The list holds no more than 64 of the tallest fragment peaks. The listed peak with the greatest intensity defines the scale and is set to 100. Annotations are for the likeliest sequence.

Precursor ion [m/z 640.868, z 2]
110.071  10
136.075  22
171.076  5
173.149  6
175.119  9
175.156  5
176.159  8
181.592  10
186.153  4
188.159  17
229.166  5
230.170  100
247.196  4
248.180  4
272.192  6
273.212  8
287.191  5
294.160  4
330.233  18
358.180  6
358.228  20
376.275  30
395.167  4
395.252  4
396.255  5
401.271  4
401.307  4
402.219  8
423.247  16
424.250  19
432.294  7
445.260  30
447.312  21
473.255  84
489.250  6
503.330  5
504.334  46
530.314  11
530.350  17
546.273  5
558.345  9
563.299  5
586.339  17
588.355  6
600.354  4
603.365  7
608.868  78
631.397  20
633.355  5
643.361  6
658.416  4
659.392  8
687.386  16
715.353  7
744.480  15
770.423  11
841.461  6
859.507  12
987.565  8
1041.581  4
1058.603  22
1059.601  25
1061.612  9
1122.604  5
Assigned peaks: 376.28 = y1, 447.31 = y2, 358.23 = b1, 473.26 = b2, 586.34 = b3, 687.39 = b4, 530.35 = y3-CH4SO, 631.40 = y4-CH4SO, 744.48 = y5-CH4SO, 859.51 = y6-CH4SO, 770.42 = b5-CH4SO, 841.46 = b6-CH4SO, 330.23 = a1, 445.26 = a2, 558.35 = a3, 659.39 = a4, 608.87 = prec-CH4SO++, 230.17 = intact tag
Putative peptide: [TMT6plex]-QDITM[Oxidation]AK[TMT6plex]
P(correct): 99%
Close rivals: n/a
Modified residues: a TMT 6/10/11-plex tag on the N-terminus, oxidation on M5 and a TMT 6/10/11-plex tag on K7 | Chemical formula: C49[13C]8H99N11[15N]2O17S | Calculated monoisotopic mass: 1279.7212 Da | Cleavages seen: 6 of 6

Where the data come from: The analysed material came from Sus scrofa domesticus. The digesting enzyme was trypsin. Instrument = Orbitrap Fusion Lumos; fragmentation = HCD.